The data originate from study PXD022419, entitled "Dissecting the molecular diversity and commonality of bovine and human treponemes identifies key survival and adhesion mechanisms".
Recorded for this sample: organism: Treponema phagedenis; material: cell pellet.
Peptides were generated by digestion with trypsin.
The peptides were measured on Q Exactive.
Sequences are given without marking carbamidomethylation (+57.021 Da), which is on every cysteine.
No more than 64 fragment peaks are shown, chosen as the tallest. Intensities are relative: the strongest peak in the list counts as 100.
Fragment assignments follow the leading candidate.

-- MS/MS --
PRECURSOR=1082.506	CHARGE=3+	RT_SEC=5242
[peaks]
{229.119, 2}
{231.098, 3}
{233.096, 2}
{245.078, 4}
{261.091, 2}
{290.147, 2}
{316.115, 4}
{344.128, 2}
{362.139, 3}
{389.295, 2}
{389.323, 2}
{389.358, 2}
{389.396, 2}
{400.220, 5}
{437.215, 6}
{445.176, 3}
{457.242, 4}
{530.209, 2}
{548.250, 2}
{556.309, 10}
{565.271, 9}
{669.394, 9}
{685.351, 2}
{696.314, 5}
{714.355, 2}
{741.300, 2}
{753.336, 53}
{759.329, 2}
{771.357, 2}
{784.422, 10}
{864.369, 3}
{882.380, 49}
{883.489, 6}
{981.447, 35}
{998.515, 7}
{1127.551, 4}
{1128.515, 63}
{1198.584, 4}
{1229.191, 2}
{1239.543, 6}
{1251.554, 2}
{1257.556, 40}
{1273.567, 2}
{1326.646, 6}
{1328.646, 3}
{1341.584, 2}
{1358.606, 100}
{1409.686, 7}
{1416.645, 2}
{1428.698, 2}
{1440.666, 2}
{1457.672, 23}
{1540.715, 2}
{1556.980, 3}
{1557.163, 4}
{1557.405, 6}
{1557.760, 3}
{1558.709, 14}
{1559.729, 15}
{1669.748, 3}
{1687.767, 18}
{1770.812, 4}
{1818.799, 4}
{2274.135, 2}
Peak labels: y2 at 290.15 | y3 at 437.22 | y4 at 565.27 | y5 at 696.31 | y6 at 753.34 | y7 at 882.38 | y8 at 981.45 | y9 at 1128.52 | y10 at 1257.56 | y11 at 1358.61 | y12 at 1457.67 | y13 at 1558.71 | y15 at 1818.80 | b4 at 400.22 | b5 at 457.24 | b6 at 556.31 | b7 at 669.39 | b8 at 784.42 | b9 at 883.49 | b10 at 998.52 | b11 at 1127.55 | b13 at 1326.65 | b14(2+) at 714.36 | y4-NH3 at 548.25 | y7-H2O at 864.37 | y10-H2O at 1239.54 | y11-NH3 at 1341.58 | b14-H2O at 1409.69 | b15-NH3(2+) at 771.36 | b17-H2O at 1770.81 | int. ID at 229.12 | int. ET at 231.10 | int. TM at 233.10 | int. DE at 245.08 | int. ME at 261.09 | int. DEA at 316.12 | int. TME-H2O at 344.13 | int. TME at 362.14
Top hit: VGKDGVIDVDEAQTMETVTEFVEGMQFDR [near certain]
Share of listed intensity explained: 85%; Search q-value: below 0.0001; Source protein: Chaperonin GroEL (groL, A0A0B7GQ81); Location: 168-196; Precursor neutral mass: 3244.496 Da